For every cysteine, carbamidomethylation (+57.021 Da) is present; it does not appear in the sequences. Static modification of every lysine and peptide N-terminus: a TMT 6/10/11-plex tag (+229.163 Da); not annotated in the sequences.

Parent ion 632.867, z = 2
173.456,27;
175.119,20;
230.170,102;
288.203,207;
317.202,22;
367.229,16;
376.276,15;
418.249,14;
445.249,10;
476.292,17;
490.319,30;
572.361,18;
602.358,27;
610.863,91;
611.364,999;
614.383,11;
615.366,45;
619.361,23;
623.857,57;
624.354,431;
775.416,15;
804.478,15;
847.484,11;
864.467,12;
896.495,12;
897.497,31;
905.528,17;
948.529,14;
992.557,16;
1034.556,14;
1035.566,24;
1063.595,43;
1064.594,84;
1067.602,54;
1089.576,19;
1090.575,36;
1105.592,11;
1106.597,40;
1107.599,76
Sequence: STASAQNK [moderate] or STEGERK [very low]
More than one sequence is compatible with the scan.
Neutral mass: 1263.719 Da
Ions assigned, taking the likeliest candidate:
173.456,27 ?;
175.119,20 ?;
230.170,102 intact tag;
288.203,207 ?;
317.202,22 b1;
367.229,16 ?;
376.276,15 y1;
418.249,14 b2;
445.249,10 ?;
476.292,17 ?;
490.319,30 y2;
572.361,18 ?;
602.358,27 ?;
610.863,91 ?;
611.364,999 ?;
614.383,11 ?;
615.366,45 ?;
619.361,23 ?;
623.857,57 parent-H2O^2;
624.354,431 parent-NH3^2;
775.416,15 b6;
804.478,15 ?;
847.484,11 y6;
864.467,12 ?;
896.495,12 ?;
897.497,31 ?;
905.528,17 ?;
948.529,14 y7;
992.557,16 ?;
1034.556,14 ?;
1035.566,24 ?;
1063.595,43 ?;
1064.594,84 ?;
1067.602,54 ?;
1089.576,19 ?;
1090.575,36 ?;
1105.592,11 ?;
1106.597,40 ?;
1107.599,76 ?

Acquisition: The sample derives from Homo sapiens. Experimental condition: material: sperm from semen; clinical group: normal. Proteins were cut into peptides with trypsin. Tandem mass spectra were obtained on Orbitrap Fusion by means of HCD fragmentation.